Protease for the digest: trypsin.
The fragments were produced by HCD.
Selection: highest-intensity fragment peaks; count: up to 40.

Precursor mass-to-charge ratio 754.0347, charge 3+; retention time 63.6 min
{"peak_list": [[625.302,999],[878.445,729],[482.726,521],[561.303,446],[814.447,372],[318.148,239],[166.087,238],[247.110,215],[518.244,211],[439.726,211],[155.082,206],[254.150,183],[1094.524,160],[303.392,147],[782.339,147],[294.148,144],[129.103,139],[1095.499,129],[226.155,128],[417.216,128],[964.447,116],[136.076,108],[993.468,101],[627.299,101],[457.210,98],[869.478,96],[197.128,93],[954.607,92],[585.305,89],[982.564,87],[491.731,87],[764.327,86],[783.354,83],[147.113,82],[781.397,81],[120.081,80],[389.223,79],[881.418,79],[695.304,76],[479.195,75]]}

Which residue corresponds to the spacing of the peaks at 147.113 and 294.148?
Observed 147.035, residue mass 147.035, matched to methionine (M) with oxidation.

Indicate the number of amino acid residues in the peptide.
21 amino acid residues.

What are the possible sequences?
1. VM[+15.9949]AVYDSVTAITDPGVPAYM[+15.9949]K (very strong)

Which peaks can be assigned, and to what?
129.10 is y1-H2O, 136.08 is imm. Y, 147.11 is y1, 155.08 is internal PG, 197.13 is internal VP, 247.11 is b2, 254.15 is b3-CH4SO, 294.15 is y2, 318.15 is b3, 389.22 is a4, 417.22 is b4, 439.73 is y8²⁺, 457.21 is y3, 479.20 is internal PAYM[+15.9949], 561.30 is y5-CH4SO, 585.31 is internal PGVPAY, 625.30 is y5, 695.30 is b6, 764.33 is b7-H2O, 781.40 is y7, 782.34 is b7, 814.45 is y8-CH4SO, 878.45 is y8, 881.42 is b8, 964.45 is b9-H2O, 993.47 is y9, 1094.52 is y10

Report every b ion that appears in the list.
b2, b3, b4, b6, b7 and b8.

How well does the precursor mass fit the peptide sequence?
The error is +0.9 ppm, given a calculated m/z of 754.0340.

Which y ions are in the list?
y1, y2, y3, y5, y7, y8, y9 and y10.